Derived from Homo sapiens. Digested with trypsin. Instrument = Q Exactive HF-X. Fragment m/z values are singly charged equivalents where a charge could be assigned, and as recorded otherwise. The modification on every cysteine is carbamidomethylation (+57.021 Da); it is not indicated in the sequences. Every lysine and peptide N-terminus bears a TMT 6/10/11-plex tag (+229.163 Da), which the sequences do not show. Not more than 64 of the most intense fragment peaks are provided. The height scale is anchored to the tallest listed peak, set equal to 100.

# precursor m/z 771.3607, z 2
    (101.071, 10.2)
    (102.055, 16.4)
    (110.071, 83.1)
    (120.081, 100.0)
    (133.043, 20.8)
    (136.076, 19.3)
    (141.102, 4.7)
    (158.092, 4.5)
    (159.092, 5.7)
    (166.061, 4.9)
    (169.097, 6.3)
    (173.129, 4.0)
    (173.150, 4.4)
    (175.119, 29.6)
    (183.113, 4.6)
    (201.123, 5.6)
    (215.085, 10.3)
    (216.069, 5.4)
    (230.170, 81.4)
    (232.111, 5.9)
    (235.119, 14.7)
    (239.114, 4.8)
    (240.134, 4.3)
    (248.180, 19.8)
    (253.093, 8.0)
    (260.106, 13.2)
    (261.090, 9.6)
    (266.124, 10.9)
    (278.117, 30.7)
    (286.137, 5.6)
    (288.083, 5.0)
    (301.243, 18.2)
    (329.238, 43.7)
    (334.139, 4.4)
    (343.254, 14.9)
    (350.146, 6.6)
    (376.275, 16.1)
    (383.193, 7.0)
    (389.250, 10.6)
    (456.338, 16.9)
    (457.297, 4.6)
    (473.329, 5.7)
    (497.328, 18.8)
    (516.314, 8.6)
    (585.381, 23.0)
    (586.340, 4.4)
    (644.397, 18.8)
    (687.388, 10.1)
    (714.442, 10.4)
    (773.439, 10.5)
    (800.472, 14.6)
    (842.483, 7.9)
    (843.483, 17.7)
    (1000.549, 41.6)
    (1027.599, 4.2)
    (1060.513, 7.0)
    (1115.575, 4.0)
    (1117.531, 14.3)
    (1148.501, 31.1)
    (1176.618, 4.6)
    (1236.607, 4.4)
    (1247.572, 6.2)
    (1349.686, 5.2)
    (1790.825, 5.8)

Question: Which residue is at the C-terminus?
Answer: That is valine (V).

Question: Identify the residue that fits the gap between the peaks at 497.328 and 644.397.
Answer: With a residue mass of 147.068, phenylalanine (F) matches the gap of 147.069.

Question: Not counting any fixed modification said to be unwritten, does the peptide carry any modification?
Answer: No, there is none to report.

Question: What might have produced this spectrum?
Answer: VPAFEGDDGFCV
Probability: 99%

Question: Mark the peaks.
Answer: y2 (278.117); b1 (329.238); b3 (497.328); b4 (644.397); b5 (773.439); b8 (1060.513); b9 (1117.531); y2-H2O (260.106); a1 (301.243); internal GDD (288.083); internal FEG (334.139); immonium E (102.055); immonium F (120.081); immonium C(cam) (133.043); tag ion (230.170)

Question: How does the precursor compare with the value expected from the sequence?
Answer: That is an error of -0.2 ppm, since the calculated m/z is 771.3608.